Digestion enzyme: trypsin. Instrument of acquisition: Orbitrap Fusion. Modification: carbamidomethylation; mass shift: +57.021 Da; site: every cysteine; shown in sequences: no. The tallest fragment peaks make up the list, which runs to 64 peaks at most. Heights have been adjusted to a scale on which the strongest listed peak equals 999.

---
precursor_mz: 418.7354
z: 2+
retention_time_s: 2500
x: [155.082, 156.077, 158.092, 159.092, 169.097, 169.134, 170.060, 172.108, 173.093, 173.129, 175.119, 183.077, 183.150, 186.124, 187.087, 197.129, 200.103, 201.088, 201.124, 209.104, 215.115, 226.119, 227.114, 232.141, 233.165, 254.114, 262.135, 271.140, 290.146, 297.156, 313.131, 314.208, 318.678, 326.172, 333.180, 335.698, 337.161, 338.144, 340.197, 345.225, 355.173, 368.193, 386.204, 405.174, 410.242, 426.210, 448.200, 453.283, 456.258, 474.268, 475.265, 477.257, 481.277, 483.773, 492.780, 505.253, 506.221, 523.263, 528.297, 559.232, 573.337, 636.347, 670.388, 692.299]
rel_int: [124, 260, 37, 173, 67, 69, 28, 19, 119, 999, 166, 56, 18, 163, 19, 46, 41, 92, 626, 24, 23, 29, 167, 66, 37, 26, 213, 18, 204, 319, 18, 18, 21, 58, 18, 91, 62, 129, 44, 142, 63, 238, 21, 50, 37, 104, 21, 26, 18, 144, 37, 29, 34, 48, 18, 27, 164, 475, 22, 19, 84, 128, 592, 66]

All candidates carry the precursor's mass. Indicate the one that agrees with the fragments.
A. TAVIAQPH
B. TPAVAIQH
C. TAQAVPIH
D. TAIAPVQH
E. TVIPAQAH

E, sequence TVIPAQAH. How many b and y ions match? 2 for A, 1 for B, 2 for C, 2 for D and 10 for E.

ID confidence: confident
Peak assignments: y1 156.077 | y2 227.114 | y3 355.173 | y4 426.210 | y5 523.263 | y5++ 262.135 | y6 636.347 | y6++ 318.678 | b2 201.124 | b3 314.208 | y2-H2O 209.104 | y3-H2O 337.161 | y3-NH3 338.144 | a2 173.129 | internal PA 169.097 | internal AQ-CO 172.108 | internal AQ 200.103 | internal AQA 271.140 | internal PAQ 297.156 | internal PAQA 368.193 | internal IPAQ 410.242